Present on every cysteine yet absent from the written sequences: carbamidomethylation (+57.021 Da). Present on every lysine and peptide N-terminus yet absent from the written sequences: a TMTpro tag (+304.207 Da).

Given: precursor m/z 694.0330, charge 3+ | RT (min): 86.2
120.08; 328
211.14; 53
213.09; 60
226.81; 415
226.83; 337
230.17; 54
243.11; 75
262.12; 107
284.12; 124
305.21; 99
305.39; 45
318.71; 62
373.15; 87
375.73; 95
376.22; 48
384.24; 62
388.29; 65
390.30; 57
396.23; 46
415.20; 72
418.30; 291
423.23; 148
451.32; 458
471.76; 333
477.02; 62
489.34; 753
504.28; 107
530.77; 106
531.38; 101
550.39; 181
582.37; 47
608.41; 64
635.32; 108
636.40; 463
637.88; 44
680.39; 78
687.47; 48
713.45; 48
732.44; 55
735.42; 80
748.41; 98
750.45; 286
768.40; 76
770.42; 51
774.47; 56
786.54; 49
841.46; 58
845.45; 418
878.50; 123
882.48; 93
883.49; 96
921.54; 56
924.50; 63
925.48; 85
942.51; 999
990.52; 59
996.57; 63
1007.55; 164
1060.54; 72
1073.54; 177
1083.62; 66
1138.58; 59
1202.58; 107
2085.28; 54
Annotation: Imm-F = 120.08, internal PL = 211.14, internal NQ = 243.11, internal FN = 262.12, cleaved tag = 305.21, a1 = 390.30, b1 = 418.30, y7^2+ = 423.23, y8^2+ = 471.76, b2 = 489.34, y4 = 504.28, a3 = 608.41, y5 = 635.32, b3 = 636.40, b4-18 = 732.44, b4 = 750.45, y7 = 845.45, b5 = 878.50, y8-18 = 924.50, y8-17 = 925.48, y8 = 942.51, b6-17 = 990.52, b6 = 1007.55, y9 = 1073.54, b7 = 1138.58, y10 = 1202.58
Matches:
1. LAFNQEMPPLMSIER - 99%
Modifications: only the fixed ones
Calculated mass: 2079.0818 Da
Precursor error: -2.2 ppm
Bonds covered: 10 of 14
Probable co-eluting peptide: TIESFLSPDAYVK/3 at m/z 693.39, with y1 = 451.32, y2 = 550.39, y3 = 713.45, b4 = 735.42, b5 = 882.48, y6 = 996.57

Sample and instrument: The proteins were cleaved with trypsin. The instrument used was Orbitrap Fusion Lumos.